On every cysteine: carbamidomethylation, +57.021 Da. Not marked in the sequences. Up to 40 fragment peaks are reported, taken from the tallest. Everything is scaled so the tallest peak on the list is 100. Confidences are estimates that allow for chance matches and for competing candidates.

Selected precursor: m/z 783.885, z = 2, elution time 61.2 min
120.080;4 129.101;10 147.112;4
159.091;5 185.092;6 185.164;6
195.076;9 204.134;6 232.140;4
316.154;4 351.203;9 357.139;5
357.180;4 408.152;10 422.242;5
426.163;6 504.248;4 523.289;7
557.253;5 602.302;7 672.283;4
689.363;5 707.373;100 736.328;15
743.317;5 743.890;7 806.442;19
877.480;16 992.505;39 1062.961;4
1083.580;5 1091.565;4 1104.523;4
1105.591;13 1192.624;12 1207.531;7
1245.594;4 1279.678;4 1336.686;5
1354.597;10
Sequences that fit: {"ETGSSLDAVPSTAFGK": "high"}
Modifications: none
Elemental formula: C67H107N17O26
Calculated mass: 1565.7573 Da
Intensity explained: 73%
Protein's organism: Toxoplasma gondii
Neutral mass: 1565.755 Da
Fragment assignments: 147.112 -> y1 | 204.134 -> y2 | 351.203 -> y3 | 422.242 -> y4 | 523.289 -> y5 | 707.373 -> y7 | 806.442 -> y8 | 877.480 -> y9 | 992.505 -> y10 | 1105.591 -> y11 | 1192.624 -> y12 | 1336.686 -> y14 | 129.101 -> y1-H2O | 689.363 -> y7-H2O | 357.139 -> b4-H2O | 557.253 -> b6-H2O | 672.283 -> b7-H2O | 743.317 -> b8-H2O | 185.092 -> int PS | 316.154 -> int SLD | 357.180 -> int PSTA | 504.248 -> int PSTAF | 120.080 -> F immonium

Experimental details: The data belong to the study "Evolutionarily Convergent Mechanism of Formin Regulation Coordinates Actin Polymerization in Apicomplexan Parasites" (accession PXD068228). Taxonomy: Toxoplasma gondii ME49. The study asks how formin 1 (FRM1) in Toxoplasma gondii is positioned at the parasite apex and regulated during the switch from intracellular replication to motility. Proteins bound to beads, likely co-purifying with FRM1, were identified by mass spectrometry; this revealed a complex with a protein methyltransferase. Conditions of this sample: strain: ME49; extract: in-gel tryptic digest. The peptides come from proteins digested with trypsin. MS used: Orbitrap Eclipse.